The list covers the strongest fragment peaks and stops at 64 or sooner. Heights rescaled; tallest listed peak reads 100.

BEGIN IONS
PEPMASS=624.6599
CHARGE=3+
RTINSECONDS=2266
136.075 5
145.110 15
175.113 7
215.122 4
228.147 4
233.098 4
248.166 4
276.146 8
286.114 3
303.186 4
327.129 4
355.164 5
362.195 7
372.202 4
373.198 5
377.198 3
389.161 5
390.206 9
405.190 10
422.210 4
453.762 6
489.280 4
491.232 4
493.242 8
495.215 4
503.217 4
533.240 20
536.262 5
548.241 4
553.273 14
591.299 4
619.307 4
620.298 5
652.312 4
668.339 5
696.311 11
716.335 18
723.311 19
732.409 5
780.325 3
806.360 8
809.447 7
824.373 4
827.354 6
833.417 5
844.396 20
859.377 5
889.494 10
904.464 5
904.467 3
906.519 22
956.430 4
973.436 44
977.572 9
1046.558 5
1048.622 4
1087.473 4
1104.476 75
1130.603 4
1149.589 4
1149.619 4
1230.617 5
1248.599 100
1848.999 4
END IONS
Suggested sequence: [iTRAQ4plex]-ASSMSDTAAPAYQK[iTRAQ4plex]R
Chance of being right: 0.90
Mods: an iTRAQ 4-plex tag on the N-terminus and an iTRAQ 4-plex tag on K14 | Molecular formula: C73[13C]6H130N22[15N]2O26S | Monoisotopic mass: 1870.9451 Da | Precursor error: +6.8 ppm | Cleavages seen: 5 of 14 | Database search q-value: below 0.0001 | Neutral mass: 1870.958 Da
Peak assignments:
| m/z | ion |
|---|---|
| 136.075 | imm(Y) |
| 145.110 | cleaved tag |
| 372.202 | b(3)-H2O |
| 390.206 | b(3) |
| 453.762 | y(6)++ |
| 489.280 | y(7)++ |
| 723.311 | b(6) |
| 806.360 | b(7)-H2O |
| 824.373 | b(7) |
| 889.494 | y(6)-NH3 |
| 906.519 | y(6) |
| 977.572 | y(7) |
| 1048.622 | y(8) |

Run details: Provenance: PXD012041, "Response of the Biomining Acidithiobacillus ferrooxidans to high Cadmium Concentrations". Organism(s): Acidithiobacillus ferrooxidans ATCC 53993. The sample: strain: ATCC 53993; material: cells; itraq mix: control (114), adapted to 100 mM CdSO4 (115), 60 min shock in 75 mM CdSO4 (116). The digesting enzyme was trypsin. MS/MS acquired on TripleTOF 5600.